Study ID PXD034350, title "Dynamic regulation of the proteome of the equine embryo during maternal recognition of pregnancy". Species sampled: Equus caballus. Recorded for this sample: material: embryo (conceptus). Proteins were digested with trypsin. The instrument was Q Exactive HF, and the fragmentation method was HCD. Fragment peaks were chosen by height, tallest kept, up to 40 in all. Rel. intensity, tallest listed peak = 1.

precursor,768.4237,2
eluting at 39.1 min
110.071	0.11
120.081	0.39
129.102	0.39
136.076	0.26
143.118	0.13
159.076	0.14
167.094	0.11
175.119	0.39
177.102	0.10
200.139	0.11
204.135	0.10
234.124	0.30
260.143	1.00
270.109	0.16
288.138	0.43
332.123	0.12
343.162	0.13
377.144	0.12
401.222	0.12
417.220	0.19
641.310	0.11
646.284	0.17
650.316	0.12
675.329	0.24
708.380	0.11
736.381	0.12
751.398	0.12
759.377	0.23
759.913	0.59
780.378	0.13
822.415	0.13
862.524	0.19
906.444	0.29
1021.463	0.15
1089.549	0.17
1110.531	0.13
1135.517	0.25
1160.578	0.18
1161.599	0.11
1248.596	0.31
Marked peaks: y1 +R (175.12); y7 (862.52); parent-NH3²⁺ (759.91); F immonium (120.08)
Plausible peptides:
* RGQAFNFLLSLNR | 0.60
* anything else | 0.40